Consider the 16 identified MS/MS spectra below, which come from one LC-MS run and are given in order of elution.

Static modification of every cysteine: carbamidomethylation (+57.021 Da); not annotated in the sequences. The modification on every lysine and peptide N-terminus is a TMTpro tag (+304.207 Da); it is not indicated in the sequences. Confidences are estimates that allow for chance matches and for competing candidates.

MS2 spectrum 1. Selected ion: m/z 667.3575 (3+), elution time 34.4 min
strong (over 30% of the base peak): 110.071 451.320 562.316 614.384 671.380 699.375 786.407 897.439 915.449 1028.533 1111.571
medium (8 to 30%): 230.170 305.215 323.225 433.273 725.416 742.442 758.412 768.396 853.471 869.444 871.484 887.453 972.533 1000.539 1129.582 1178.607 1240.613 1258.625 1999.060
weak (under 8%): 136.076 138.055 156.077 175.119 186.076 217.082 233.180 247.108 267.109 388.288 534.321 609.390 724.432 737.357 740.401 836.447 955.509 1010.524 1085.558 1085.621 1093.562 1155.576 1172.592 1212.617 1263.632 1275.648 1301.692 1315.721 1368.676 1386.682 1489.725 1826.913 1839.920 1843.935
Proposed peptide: QEHSELTEQYK, very high
Explained intensity: 84%
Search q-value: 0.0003
From protein: Calcium-binding and coiled-coil domain-containing protein 1 (Calcoco1, Q66HR5)
Residues whose order the peaks leave open: none
Fragment matches:
* 451.320 = y1
* 614.384 = y2
* 742.442 = y3
* 871.484 = y4
* 972.533 = y5
* 1085.621 = y6
* 1301.692 = y8
* 433.273 = b1
* 562.316 = b2
* 699.375 = b3
* 786.407 = b4
* 915.449 = b5
* 1028.533 = b6
* 1129.582 = b7
* 1258.625 = b8
* 1386.682 = b9
* 724.432 = y3-H2O
* 725.416 = y3-NH3
* 853.471 = y4-H2O
* 955.509 = y5-NH3
* 768.396 = b4-H2O
* 897.439 = b5-H2O
* 1010.524 = b6-H2O
* 1111.571 = b7-H2O
* 1240.613 = b8-H2O
* 1368.676 = b9-H2O
* 534.321 = a2
* 671.380 = a3
* 758.412 = a4
* 887.453 = a5
* 1000.539 = precursor++
* 217.082 = SE internal
* 267.109 = EH internal
* 110.071 = imm H
* 136.076 = imm Y
* 305.215 = whole tag

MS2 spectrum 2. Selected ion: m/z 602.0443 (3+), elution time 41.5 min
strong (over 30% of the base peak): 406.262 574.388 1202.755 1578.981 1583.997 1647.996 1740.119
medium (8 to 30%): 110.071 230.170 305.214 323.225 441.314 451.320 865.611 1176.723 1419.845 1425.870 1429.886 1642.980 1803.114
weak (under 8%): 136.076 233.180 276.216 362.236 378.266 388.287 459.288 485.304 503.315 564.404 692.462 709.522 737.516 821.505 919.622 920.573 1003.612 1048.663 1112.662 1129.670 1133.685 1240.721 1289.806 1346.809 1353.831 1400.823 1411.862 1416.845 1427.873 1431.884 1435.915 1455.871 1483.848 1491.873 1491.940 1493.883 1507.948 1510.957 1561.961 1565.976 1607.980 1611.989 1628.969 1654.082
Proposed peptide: KM[Oxidation]VEQLK, high
Explained intensity: 12%
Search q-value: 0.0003
Residues whose order the peaks leave open: none
Fragment matches:
* 451.320 = y1
* 564.404 = y2
* 692.462 = y3
* 821.505 = y4
* 920.573 = y5
* 737.516 = b1
* 1112.662 = b4
* 1240.721 = b5
* 1003.612 = y6-CH4SO
* 919.622 = b3-CH4SO
* 1048.663 = b4-CH4SO
* 1176.723 = b5-CH4SO
* 1289.806 = b6-CH4SO
* 709.522 = a1
* 305.214 = whole tag

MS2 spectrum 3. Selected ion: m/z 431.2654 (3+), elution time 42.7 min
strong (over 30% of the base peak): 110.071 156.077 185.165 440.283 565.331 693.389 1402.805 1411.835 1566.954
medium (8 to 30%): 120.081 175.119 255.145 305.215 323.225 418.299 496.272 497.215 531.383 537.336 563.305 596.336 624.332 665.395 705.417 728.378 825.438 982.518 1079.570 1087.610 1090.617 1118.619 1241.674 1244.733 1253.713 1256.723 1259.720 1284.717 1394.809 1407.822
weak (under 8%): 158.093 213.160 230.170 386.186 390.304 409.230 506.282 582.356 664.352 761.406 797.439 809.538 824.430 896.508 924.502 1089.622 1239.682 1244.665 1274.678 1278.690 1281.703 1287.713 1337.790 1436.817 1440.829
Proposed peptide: LLPTGPPHR, high
Explained intensity: 15%
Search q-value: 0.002
From protein: Palmitoyltransferase ZDHHC5 (Zdhhc5, Q2THW7)
Residues whose order the peaks leave open: P7-H8
Fragment matches:
* 175.119 = y1
* 409.230 = y3
* 506.282 = y4
* 563.305 = y5
* 664.352 = y6
* 761.406 = y7
* 418.299 = b1
* 531.383 = b2
* 158.093 = y1-NH3
* 390.304 = a1
* 110.071 = imm H
* 305.215 = whole tag

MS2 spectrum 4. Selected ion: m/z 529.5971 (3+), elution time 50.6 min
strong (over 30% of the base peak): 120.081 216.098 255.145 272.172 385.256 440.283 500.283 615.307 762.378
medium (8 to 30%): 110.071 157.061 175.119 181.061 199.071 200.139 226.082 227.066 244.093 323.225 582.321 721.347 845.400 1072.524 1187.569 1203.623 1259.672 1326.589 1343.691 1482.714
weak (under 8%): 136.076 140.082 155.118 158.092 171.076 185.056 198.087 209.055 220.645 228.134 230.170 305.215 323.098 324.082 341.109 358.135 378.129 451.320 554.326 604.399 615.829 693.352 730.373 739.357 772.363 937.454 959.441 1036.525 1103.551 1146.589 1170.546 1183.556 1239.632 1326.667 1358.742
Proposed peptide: NENYFDDIPR, very high
Explained intensity: 37%
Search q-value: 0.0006
Residues whose order the peaks leave open: N1-Y4
Fragment matches:
* 175.119 = y1
* 272.172 = y2
* 385.256 = y3
* 500.283 = y4
* 615.307 = y5
* 762.378 = y6
* 158.092 = y1-NH3
* 255.145 = y2-NH3
* 378.129 = FDD internal
* 120.081 = imm F
* 136.076 = imm Y
* 305.215 = whole tag

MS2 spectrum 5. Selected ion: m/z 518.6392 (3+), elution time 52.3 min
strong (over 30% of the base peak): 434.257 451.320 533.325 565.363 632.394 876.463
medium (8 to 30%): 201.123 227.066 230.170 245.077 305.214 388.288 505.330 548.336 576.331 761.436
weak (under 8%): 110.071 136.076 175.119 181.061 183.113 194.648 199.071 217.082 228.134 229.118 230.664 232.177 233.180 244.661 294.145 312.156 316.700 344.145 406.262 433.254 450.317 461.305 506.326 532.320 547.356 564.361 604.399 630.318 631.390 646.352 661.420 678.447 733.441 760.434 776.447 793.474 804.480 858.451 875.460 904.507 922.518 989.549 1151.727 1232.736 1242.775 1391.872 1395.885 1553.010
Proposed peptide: EVVEDINK, very high
Explained intensity: 83%
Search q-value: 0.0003
From protein: BAG family molecular chaperone regulator 5 (Bag5, Q5QJC9)
Residues whose order the peaks leave open: none
Fragment matches:
* 451.320 = y1
* 565.363 = y2
* 678.447 = y3
* 793.474 = y4
* 922.518 = y5
* 434.257 = b1
* 533.325 = b2
* 632.394 = b3
* 761.436 = b4
* 876.463 = b5
* 989.549 = b6
* 547.356 = y2-H2O
* 548.336 = y2-NH3
* 661.420 = y3-NH3
* 776.447 = y4-NH3
* 904.507 = y5-H2O
* 858.451 = b5-H2O
* 406.262 = a1
* 505.330 = a2
* 604.399 = a3
* 733.441 = a4
* 201.123 = VE-CO internal
* 217.082 = ED-CO internal
* 227.066 = ED-H2O internal
* 228.134 = IN internal
* 229.118 = VE internal
* 245.077 = ED internal
* 344.145 = VED internal
* 305.214 = whole tag

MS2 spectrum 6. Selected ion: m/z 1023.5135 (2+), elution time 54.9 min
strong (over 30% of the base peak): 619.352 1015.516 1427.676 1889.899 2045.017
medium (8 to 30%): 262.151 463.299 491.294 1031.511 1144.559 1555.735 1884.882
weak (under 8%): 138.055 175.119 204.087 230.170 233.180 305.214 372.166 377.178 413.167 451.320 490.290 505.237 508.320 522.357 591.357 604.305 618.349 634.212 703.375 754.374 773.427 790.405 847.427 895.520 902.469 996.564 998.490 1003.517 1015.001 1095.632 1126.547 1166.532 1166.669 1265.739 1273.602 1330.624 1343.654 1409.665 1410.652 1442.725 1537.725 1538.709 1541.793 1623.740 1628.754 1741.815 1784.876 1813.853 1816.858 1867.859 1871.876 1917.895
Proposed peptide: WQPGEEPAGSVVQDSR, very high
Explained intensity: 56%
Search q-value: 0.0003
From protein: Ubiquitin carboxyl-terminal hydrolase (Uchl5, A0ABK0LGX9)
Residues whose order the peaks leave open: P7-A8
Fragment matches:
* 175.119 = y1
* 262.151 = y2
* 377.178 = y3
* 505.237 = y4
* 604.305 = y5
* 703.375 = y6
* 790.405 = y7
* 847.427 = y8
* 1015.516 = y10
* 1144.559 = y11
* 1273.602 = y12
* 1330.624 = y13
* 1427.676 = y14
* 1555.735 = y15
* 491.294 = b1
* 619.352 = b2
* 773.427 = b4
* 902.469 = b5
* 1031.511 = b6
* 1343.654 = b10
* 1442.725 = b11
* 1541.793 = b12
* 1784.876 = b14
* 998.490 = y10-NH3
* 1126.547 = y11-H2O
* 1409.665 = y14-H2O
* 1410.652 = y14-NH3
* 1537.725 = y15-H2O
* 1538.709 = y15-NH3
* 463.299 = a1
* 591.357 = a2
* 1003.517 = a6
* 1015.001 = precursor-NH3++
* 413.167 = PGEE internal
* 305.214 = whole tag

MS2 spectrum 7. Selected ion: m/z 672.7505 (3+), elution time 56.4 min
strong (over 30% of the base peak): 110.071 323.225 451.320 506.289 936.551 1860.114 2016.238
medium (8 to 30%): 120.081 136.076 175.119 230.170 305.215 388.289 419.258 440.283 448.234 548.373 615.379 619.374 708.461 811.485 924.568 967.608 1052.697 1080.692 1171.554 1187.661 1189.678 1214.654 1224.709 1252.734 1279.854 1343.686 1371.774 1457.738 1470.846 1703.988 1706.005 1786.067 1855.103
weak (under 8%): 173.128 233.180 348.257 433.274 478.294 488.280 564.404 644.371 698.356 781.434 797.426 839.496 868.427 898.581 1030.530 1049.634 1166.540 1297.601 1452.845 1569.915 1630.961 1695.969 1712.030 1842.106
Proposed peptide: TEKLPMGSIK, very high
Explained intensity: 24%
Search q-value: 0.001
From protein: Ubiquitin domain-containing protein UBFD1 (Ubfd1, A6I8V8)
Residues whose order the peaks leave open: T1-K3, G7-S8
Fragment matches:
* 451.320 = y1
* 564.404 = y2
* 708.461 = y4
* 839.496 = y5
* 936.551 = y6
* 1049.634 = y7
* 967.608 = b3
* 1080.692 = b4
* 1452.845 = b8
* 1052.697 = a4
* 2016.238 = precursor
* 305.215 = whole tag

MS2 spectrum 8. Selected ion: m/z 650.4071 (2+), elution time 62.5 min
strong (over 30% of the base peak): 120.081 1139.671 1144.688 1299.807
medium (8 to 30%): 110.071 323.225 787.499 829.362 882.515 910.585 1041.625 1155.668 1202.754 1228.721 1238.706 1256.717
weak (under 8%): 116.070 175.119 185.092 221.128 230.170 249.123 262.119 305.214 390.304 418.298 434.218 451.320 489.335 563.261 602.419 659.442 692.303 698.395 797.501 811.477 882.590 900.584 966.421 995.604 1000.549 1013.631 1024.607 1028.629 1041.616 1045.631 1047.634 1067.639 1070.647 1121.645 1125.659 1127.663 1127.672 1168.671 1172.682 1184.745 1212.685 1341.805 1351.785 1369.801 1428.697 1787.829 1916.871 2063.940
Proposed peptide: LALGQLQRP, high
Explained intensity: 22%
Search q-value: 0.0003
From protein: Similar to CG31653-PA, isoform CRA_a (Bltp3b, A6IFS5)
Residues whose order the peaks leave open: Q7-R8
Fragment matches:
* 116.070 = y1
* 698.395 = y6
* 811.477 = y7
* 882.515 = y8
* 418.298 = b1
* 489.335 = b2
* 602.419 = b3
* 659.442 = b4
* 787.499 = b5
* 900.584 = b6
* 1184.745 = b8
* 390.304 = a1
* 1299.807 = precursor
* 305.214 = whole tag

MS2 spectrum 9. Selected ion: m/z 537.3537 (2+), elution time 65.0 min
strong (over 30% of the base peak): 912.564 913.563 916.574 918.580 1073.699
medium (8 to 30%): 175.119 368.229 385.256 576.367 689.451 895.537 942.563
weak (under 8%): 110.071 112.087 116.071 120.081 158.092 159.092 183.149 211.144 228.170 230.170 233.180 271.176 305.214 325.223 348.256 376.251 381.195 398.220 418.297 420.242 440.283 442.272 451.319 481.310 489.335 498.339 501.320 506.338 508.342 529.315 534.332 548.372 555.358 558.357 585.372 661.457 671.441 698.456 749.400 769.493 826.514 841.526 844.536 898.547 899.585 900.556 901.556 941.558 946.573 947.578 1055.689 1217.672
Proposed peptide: ALSIPLR, very high
Explained intensity: 40%
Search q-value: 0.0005
From protein: Endonuclease domain containing 1 (Endod1, D3ZIP8)
Residues whose order the peaks leave open: P5-L6
Fragment matches:
* 175.119 = y1
* 385.256 = y3
* 498.339 = y4
* 585.372 = y5
* 698.456 = y6
* 376.251 = b1
* 489.335 = b2
* 576.367 = b3
* 689.451 = b4
* 899.585 = b6
* 158.092 = y1-NH3
* 271.176 = y2-NH3
* 368.229 = y3-NH3
* 481.310 = y4-NH3
* 558.357 = b3-H2O
* 671.441 = b4-H2O
* 348.256 = a1
* 548.372 = a3
* 661.457 = a4
* 1073.699 = precursor
* 112.087 = imm R-NH3
* 305.214 = whole tag

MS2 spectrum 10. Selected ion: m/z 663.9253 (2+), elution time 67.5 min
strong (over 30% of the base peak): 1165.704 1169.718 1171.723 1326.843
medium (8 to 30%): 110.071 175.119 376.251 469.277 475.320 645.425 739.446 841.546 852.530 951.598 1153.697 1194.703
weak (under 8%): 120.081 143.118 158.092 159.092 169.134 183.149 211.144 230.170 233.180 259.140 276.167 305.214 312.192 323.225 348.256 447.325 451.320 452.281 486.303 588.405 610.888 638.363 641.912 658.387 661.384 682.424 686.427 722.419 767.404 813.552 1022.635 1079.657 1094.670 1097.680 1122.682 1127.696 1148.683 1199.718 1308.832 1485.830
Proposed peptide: AVLGPVPLTR, very high
Explained intensity: 43%
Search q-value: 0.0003
From protein: LysM and putative peptidoglycan-binding domain-containing protein 1 (Lysmd1, Q5HZA4)
Residues whose order the peaks leave open: P5-V6, P7-L8
Fragment matches:
* 175.119 = y1
* 276.167 = y2
* 486.303 = y4
* 682.424 = y6
* 739.446 = y7
* 852.530 = y8
* 951.598 = y9
* 376.251 = b1
* 475.320 = b2
* 588.405 = b3
* 645.425 = b4
* 841.546 = b6
* 158.092 = y1-NH3
* 259.140 = y2-NH3
* 469.277 = y4-NH3
* 722.419 = y7-NH3
* 348.256 = a1
* 447.325 = a2
* 813.552 = a6
* 1326.843 = precursor
* 312.192 = PLT internal
* 305.214 = whole tag

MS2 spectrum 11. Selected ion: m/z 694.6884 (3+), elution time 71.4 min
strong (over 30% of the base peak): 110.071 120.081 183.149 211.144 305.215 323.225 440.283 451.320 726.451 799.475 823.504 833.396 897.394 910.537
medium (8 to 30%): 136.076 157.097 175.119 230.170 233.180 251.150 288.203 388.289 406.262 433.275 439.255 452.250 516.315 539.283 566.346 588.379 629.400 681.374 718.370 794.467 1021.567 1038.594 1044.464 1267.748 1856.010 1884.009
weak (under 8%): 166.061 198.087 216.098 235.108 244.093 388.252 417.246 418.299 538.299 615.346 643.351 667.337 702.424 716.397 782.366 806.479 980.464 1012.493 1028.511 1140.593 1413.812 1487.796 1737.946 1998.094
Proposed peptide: M[Oxidation]SQDDFQSPPIVELR, very high
Explained intensity: 57%
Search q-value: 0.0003
From protein: Engulfment and cell motility 2 (Elmo2, A0A8I6G6K9)
Residues whose order the peaks leave open: none
Fragment matches:
* 175.119 = y1
* 288.203 = y2
* 417.246 = y3
* 516.315 = y4
* 629.400 = y5
* 726.451 = y6
* 823.504 = y7
* 910.537 = y8
* 1038.594 = y9
* 452.250 = b1
* 539.283 = b2
* 667.337 = b3
* 782.366 = b4
* 897.394 = b5
* 1044.464 = b6
* 806.479 = y7-NH3
* 1021.567 = y9-NH3
* 718.370 = b4-CH4SO
* 833.396 = b5-CH4SO
* 980.464 = b6-CH4SO
* 183.149 = PI-CO internal
* 198.087 = SQ-H2O internal
* 211.144 = PI internal
* 216.098 = SQ internal
* 244.093 = QD internal
* 439.255 = PIVE internal
* 120.081 = imm F
* 305.215 = whole tag

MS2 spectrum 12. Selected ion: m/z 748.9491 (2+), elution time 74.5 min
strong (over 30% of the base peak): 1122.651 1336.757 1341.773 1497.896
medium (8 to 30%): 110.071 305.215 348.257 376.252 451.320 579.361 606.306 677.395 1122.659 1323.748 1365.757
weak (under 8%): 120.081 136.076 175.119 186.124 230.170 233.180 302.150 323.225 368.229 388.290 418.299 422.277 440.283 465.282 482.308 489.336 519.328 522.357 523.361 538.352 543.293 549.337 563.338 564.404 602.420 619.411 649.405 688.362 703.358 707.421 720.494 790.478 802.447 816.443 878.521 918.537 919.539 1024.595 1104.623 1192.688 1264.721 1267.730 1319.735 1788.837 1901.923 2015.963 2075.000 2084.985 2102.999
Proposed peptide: APGFLQPPPLR, very high
Explained intensity: 19%
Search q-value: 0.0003
From protein: Polyadenylate-binding protein-interacting protein 1 (Paip1, A0A0G2JVP5)
Residues whose order the peaks leave open: G3-F4, P8-L10
Fragment matches:
* 175.119 = y1
* 482.308 = y4
* 579.361 = y5
* 707.421 = y6
* 1024.595 = y9
* 376.252 = b1
* 677.395 = b4
* 790.478 = b5
* 918.537 = b6
* 368.229 = y3-NH3
* 465.282 = y4-NH3
* 1104.623 = y10-NH3
* 348.257 = a1
* 120.081 = imm F
* 305.215 = whole tag
* 919.539 = b6 isotope

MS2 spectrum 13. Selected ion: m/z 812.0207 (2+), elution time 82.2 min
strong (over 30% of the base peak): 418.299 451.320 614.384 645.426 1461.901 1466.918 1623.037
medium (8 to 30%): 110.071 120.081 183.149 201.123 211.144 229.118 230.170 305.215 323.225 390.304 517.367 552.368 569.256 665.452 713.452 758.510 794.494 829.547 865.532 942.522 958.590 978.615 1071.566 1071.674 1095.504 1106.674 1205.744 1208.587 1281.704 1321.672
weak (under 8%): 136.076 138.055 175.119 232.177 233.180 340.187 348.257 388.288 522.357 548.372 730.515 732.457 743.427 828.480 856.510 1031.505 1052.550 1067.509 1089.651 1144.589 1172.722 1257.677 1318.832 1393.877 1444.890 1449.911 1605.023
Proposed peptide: LVQIAELTK, very high
Explained intensity: 52%
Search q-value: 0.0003
From protein: Glia maturation factor gamma (Gmfg, Q80T18)
Residues whose order the peaks leave open: none
Fragment matches:
* 451.320 = y1
* 552.368 = y2
* 665.452 = y3
* 794.494 = y4
* 865.532 = y5
* 978.615 = y6
* 1106.674 = y7
* 1205.744 = y8
* 418.299 = b1
* 517.367 = b2
* 645.426 = b3
* 758.510 = b4
* 829.547 = b5
* 958.590 = b6
* 1071.674 = b7
* 1172.722 = b8
* 1089.651 = y7-NH3
* 390.304 = a1
* 730.515 = a4
* 1623.037 = precursor
* 305.215 = whole tag

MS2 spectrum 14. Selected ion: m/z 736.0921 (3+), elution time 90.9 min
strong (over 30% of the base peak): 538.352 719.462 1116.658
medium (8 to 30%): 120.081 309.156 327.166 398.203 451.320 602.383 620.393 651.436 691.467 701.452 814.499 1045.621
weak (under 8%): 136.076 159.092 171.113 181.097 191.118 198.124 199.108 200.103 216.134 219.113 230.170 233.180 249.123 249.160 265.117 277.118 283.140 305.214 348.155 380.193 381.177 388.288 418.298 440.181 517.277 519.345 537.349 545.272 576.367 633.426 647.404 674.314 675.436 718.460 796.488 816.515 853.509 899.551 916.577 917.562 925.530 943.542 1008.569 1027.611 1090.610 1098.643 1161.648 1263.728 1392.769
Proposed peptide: LTTVPTQAFEYLSK, very high
Explained intensity: 92%
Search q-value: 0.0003
From protein: Leucine-rich repeat-containing protein 4B (Lrrc4b, P0CC10)
Residues whose order the peaks leave open: none
Fragment matches:
* 451.320 = y1
* 538.352 = y2
* 651.436 = y3
* 814.499 = y4
* 943.542 = y5
* 1090.610 = y6
* 1161.648 = y7
* 418.298 = b1
* 519.345 = b2
* 620.393 = b3
* 719.462 = b4
* 816.515 = b5
* 917.562 = b6
* 1045.621 = b7
* 1116.658 = b8
* 1263.728 = b9
* 1392.769 = b10
* 633.426 = y3-H2O
* 796.488 = y4-H2O
* 925.530 = y5-H2O
* 602.383 = b3-H2O
* 701.452 = b4-H2O
* 899.551 = b6-H2O
* 1027.611 = b7-H2O
* 1098.643 = b8-H2O
* 691.467 = a4
* 171.113 = PT-CO internal
* 181.097 = PT-H2O internal
* 191.118 = AF-CO internal
* 199.108 = PT internal
* 200.103 = QA internal
* 219.113 = AF internal
* 249.123 = FE-CO internal
* 277.118 = FE internal
* 309.156 = PTQ-H2O internal
* 327.166 = PTQ internal
* 348.155 = AFE internal
* 398.203 = PTQA internal
* 440.181 = FEY internal
* 545.272 = PTQAF internal
* 674.314 = PTQAFE internal
* 120.081 = imm F
* 136.076 = imm Y
* 305.214 = whole tag

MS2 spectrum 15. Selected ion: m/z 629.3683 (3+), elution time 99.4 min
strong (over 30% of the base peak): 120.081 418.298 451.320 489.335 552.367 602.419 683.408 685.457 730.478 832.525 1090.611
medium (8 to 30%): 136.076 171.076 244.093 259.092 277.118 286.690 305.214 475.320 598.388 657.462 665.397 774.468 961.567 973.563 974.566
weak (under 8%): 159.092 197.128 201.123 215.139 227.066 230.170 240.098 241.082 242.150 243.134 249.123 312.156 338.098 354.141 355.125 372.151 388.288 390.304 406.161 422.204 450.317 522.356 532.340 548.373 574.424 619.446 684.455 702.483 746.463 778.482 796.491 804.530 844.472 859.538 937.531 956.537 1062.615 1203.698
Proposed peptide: IGPLFEELMTK, very high
Explained intensity: 59%
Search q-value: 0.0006
From protein: Similar to human chromosome 8 open reading frame 34 (C5h8orf34, D3ZPH6)
Residues whose order the peaks leave open: P3-L4
Fragment matches:
* 451.320 = y1
* 552.367 = y2
* 683.408 = y3
* 796.491 = y4
* 418.298 = b1
* 475.320 = b2
* 685.457 = b4
* 832.525 = b5
* 961.567 = b6
* 1090.611 = b7
* 1203.698 = b8
* 665.397 = y3-H2O
* 778.482 = y4-H2O
* 390.304 = a1
* 657.462 = a4
* 804.530 = a5
* 1062.615 = a7
* 215.139 = EL-CO internal
* 241.082 = EE-H2O internal
* 243.134 = EL internal
* 249.123 = FE-CO internal
* 259.092 = EE internal
* 277.118 = FE internal
* 406.161 = FEE internal
* 120.081 = imm F
* 305.214 = whole tag

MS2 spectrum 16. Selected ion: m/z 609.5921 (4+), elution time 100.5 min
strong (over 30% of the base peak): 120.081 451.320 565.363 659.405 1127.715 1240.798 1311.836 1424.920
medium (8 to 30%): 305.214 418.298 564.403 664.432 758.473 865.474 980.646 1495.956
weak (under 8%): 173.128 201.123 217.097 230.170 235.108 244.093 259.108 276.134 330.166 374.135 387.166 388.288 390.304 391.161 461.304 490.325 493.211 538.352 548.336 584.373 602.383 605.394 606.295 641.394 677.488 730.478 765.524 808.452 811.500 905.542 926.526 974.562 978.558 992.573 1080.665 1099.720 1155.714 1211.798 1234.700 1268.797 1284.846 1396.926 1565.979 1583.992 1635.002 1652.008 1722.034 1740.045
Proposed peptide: LPSGVFSLEFQDFVNK, very high
Explained intensity: 43%
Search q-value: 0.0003
From protein: Dual specificity mitogen-activated protein kinase kinase 1 (Map2k1, Q01986)
Residues whose order the peaks leave open: P2-S3, L8-E9, F10-Q11
Fragment matches:
* 451.320 = y1
* 565.363 = y2
* 664.432 = y3
* 811.500 = y4
* 926.526 = y5
* 418.298 = b1
* 602.383 = b3
* 659.405 = b4
* 758.473 = b5
* 905.542 = b6
* 992.573 = b7
* 1234.700 = b9
* 548.336 = y2-NH3
* 584.373 = b3-H2O
* 641.394 = b4-H2O
* 974.562 = b7-H2O
* 390.304 = a1
* 730.478 = a5
* 330.166 = SLE internal
* 391.161 = FQD internal
* 120.081 = imm F
* 305.214 = whole tag

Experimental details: The analysed material came from Rattus norvegicus. Sample details: material: hippocampus; time: young adult (8 weeks old at start); tmt mix: ethanol gavage and water gavage rats; fraction: 15. Enzyme used for proteolysis: trypsin. Measured on Q Exactive HF.